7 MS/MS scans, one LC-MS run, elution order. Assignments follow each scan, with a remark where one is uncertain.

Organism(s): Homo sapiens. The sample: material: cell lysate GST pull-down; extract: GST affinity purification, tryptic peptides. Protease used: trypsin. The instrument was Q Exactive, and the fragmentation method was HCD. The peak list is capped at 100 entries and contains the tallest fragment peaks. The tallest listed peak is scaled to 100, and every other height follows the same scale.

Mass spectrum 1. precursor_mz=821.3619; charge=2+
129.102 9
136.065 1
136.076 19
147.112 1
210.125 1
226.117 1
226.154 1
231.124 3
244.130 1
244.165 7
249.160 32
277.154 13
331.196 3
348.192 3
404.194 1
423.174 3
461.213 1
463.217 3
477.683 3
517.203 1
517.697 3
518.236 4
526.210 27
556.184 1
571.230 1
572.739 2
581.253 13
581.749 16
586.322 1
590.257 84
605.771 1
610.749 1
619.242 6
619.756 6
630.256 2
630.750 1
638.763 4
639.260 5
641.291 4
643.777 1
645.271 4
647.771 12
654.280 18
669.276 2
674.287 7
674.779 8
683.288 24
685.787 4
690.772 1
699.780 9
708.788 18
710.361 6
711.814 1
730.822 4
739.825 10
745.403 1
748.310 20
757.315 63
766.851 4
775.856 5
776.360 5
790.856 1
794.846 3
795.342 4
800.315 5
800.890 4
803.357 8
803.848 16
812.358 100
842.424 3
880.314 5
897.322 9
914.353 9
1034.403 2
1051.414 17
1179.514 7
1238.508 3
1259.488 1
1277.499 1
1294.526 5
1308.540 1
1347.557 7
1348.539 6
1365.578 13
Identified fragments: -
Candidate: unassigned

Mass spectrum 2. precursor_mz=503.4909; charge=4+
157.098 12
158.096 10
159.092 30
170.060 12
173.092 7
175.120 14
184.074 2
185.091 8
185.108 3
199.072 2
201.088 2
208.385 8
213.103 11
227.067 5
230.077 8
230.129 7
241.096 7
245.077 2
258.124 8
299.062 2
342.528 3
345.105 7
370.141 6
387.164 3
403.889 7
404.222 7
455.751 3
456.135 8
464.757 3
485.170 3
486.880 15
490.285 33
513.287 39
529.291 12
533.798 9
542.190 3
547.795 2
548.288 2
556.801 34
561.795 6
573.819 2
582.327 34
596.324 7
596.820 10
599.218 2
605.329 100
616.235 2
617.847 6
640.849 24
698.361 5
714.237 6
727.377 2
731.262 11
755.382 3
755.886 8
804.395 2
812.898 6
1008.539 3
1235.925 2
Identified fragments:
y1 175.120
y4 529.291
y7++ 464.757
y8++ 513.287
y8+++ 342.528
y9++ 556.801
y10++ 605.329
y10+++ 403.889
y11++ 640.849
y12++ 698.361
y14++ 755.382
y15++ 812.898
b2 258.124
b3 387.164
b6 616.235
b7 731.262
y7-H2O++ 455.751
y8-NH3 1008.539
y9-H2O++ 547.795
y9-NH3++ 548.288
y10-H2O++ 596.324
y10-NH3++ 596.820
a2 230.129
int. PS-CO 157.098
int. AE-CO 173.092
int. PS 185.091
int. AE 201.088
int. ED-H2O 227.067
int. DGG 230.077
int. ED 245.077
int. DGGD 345.105
immonium W 159.092
y10+++ iso1 404.222
Candidate: WAEDGGDAPSPSK(+27.99)RPWAR (45%); or WAEDGGDAPSPS(+27.99)KRPWAR (45%)
These differ only in where the modification sits.

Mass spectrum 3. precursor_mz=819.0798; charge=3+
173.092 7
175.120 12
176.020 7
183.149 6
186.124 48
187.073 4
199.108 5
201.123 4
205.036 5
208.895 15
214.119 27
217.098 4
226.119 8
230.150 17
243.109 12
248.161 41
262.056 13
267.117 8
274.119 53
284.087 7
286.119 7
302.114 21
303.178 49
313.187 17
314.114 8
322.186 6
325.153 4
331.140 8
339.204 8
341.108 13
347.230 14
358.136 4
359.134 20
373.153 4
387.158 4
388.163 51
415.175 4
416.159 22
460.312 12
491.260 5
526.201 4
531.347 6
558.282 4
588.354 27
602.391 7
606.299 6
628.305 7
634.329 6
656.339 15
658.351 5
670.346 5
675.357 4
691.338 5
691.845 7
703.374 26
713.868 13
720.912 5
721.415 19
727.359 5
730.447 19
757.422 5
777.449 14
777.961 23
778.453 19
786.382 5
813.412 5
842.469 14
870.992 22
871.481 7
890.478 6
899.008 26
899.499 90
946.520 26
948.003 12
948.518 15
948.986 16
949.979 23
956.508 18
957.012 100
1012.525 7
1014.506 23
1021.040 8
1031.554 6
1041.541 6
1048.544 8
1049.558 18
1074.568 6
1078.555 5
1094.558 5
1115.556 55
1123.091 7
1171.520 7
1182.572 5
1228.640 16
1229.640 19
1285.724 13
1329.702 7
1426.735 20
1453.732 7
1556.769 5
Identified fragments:
y2 248.161
y3 347.230
y4 460.312
y5 531.347
y6 602.391
y8 730.447
y10 946.520
y11 1074.568
y14++ 720.912
y15++ 777.449
y18++ 899.008
y19++ 956.508
b3 302.114
b4 359.134
b5 416.159
b12 1171.520
b14++ 691.338
y2-H2O 230.150
y9-NH3 842.469
y18-NH3++ 890.478
y19-NH3++ 948.003
b6-H2O 526.201
a3 274.119
a4 331.140
a5 388.163
p-NH3+++ 813.412
int. AAA 214.119
int. GGQ 243.109
int. PLQ 339.204
int. GGQD 358.136
b14++ iso1 691.845
Candidate: D(-18.01)GFGGQDGGELRPLQSEGAAALVTK (85%)
Modified residues: dehydration on D1 | Calculated mass: 2454.2139 Da | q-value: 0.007

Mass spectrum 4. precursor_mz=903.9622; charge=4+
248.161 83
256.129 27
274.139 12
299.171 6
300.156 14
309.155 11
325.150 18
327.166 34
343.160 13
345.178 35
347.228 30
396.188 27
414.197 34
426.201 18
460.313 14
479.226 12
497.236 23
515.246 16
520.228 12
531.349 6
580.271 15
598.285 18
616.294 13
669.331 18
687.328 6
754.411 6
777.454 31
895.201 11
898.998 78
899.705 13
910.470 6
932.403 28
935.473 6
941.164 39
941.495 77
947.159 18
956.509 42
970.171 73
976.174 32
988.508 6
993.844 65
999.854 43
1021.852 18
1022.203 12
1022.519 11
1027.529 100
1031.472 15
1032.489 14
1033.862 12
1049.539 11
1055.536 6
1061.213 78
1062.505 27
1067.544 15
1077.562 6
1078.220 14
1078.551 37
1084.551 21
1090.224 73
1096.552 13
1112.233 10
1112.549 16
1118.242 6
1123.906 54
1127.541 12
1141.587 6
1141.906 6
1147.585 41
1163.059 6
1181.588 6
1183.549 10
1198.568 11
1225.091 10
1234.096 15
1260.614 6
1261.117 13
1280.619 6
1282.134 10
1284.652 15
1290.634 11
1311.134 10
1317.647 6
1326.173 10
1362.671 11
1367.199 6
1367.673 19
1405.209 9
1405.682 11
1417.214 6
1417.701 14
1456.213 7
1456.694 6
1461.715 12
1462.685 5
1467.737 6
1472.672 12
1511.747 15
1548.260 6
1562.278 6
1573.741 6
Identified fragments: -
Candidate: no confident match

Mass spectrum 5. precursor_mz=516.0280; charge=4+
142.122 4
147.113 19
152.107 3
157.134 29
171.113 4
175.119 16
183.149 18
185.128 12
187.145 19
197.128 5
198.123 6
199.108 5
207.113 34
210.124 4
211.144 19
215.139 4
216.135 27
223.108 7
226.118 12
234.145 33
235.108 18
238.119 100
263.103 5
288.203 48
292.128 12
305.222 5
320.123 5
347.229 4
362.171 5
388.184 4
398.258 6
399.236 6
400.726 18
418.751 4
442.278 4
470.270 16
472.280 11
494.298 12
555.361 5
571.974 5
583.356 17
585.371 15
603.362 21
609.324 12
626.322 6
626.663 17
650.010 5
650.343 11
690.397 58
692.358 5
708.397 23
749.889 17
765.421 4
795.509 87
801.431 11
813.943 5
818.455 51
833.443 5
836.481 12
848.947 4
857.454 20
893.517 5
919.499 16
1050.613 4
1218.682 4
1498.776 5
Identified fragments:
y1 147.113
y2 234.145
y3 347.229
y4 494.298
y5 609.324
y6 708.397
y7 836.481
y7++ 418.751
y9 1050.613
y12 1498.776
y12++ 749.889
y13++ 813.943
y14++ 857.454
y14+++ 571.974
y15+++ 626.322
y16+++ 650.010
b2 185.128
y2-H2O 216.135
y10-H2O 1218.682
b14-H2O++ 848.947
a2 157.134
int. VDF 362.171
y16+++ iso1 650.343
Candidate: IAYSKDFE(+57.02)TLKVDFLSK (45%); or IAYSKD(+57.02)FETLKVDFLSK (25%)
These differ only in where the modification sits.

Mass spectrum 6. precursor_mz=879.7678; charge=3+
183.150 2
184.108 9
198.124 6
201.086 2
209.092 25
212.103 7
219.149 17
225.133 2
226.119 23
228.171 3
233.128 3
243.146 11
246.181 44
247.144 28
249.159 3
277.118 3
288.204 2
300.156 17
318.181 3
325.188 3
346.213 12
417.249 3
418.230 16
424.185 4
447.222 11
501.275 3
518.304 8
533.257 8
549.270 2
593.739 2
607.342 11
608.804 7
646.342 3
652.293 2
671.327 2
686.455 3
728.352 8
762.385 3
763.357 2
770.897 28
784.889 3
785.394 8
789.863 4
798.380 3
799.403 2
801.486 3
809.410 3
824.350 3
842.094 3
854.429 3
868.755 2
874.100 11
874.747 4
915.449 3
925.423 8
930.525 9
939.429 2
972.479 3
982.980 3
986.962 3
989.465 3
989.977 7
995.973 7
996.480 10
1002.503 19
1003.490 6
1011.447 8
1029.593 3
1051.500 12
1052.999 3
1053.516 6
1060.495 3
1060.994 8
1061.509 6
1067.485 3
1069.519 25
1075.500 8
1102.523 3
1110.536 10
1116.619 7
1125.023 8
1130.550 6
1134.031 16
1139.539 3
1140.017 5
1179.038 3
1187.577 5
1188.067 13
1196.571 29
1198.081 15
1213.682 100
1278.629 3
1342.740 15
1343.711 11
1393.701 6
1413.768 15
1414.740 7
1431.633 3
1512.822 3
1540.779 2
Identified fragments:
y2 246.181
y4 418.230
y5 533.257
y6 646.342
y7 809.410
y8 972.479
y9 1069.519
y12 1393.701
y13 1540.779
y13++ 770.897
y16++ 939.429
y17++ 995.973
y18++ 1060.495
y19++ 1134.031
y20++ 1198.081
b2 243.146
b4 518.304
b8 930.525
b9++ 549.270
b11++ 671.327
b12++ 728.352
b13++ 784.889
b16++ 996.480
b18++ 1110.536
b20++ 1196.571
y2-H2O 228.171
y9-H2O 1051.500
y11-H2O 1278.629
y13-NH3++ 762.385
y17-H2O++ 986.962
y19-H2O++ 1125.023
b2-H2O 225.133
b2-NH3 226.119
b4-NH3 501.275
b19-NH3++ 1130.550
b20-H2O++ 1187.577
b20-NH3++ 1188.067
p-NH3+++ 874.100
int. PN-CO 184.108
int. PN 212.103
int. FE 277.118
int. ELG 300.156
int. PNL 325.188
int. PYY 424.185
int. FELG 447.222
int. PYYID 652.293
Candidate: NKKFELGLEFPNLPYYIDGDVK, carrying a calcium ion in place of two protons (+37.947 Da) at an undetermined site (90%)

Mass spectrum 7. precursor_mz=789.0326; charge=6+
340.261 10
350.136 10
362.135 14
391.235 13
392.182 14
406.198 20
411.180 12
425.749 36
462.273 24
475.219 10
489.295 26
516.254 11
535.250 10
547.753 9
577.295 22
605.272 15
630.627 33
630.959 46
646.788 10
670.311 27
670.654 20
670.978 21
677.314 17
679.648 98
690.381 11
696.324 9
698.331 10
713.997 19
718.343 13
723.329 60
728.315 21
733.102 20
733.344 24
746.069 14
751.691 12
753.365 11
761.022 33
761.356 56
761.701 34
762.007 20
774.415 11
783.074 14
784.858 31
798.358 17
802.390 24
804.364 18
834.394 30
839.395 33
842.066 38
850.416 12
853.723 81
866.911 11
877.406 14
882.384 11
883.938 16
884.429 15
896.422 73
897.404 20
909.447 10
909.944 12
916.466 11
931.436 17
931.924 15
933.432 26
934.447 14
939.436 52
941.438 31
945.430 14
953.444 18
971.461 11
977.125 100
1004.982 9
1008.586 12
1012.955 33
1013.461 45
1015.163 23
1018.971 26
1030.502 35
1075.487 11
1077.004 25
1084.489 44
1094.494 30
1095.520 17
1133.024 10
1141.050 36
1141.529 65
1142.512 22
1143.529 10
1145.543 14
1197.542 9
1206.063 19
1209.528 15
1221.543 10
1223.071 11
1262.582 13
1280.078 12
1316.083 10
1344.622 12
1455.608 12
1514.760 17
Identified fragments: -
Candidate: unknown